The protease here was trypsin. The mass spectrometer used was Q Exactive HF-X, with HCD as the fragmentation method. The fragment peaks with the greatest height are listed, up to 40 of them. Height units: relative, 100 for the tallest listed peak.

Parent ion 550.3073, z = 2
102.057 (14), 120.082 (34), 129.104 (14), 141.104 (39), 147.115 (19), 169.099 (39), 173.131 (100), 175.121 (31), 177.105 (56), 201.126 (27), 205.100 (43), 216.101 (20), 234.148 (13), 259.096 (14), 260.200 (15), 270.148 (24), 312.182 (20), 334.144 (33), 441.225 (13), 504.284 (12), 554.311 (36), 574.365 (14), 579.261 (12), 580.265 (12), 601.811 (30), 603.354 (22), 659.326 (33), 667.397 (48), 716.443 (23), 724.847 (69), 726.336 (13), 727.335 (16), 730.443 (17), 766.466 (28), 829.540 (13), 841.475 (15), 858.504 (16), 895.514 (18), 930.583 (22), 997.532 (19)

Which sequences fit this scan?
{"GFEVILEHR": "secure"}

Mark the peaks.
| m/z | ion |
|---|---|
| 102.057 | imm. E |
| 120.082 | imm. F |
| 175.121 | y1 |
| 177.105 | a2 |
| 205.100 | b2 |
| 312.182 | y2 |
| 334.144 | b3 |
| 441.225 | y3 |
| 554.311 | y4 |
| 667.397 | y5 |
| 766.466 | y6 |
| 895.514 | y7 |

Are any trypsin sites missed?
Missed cleavages: none.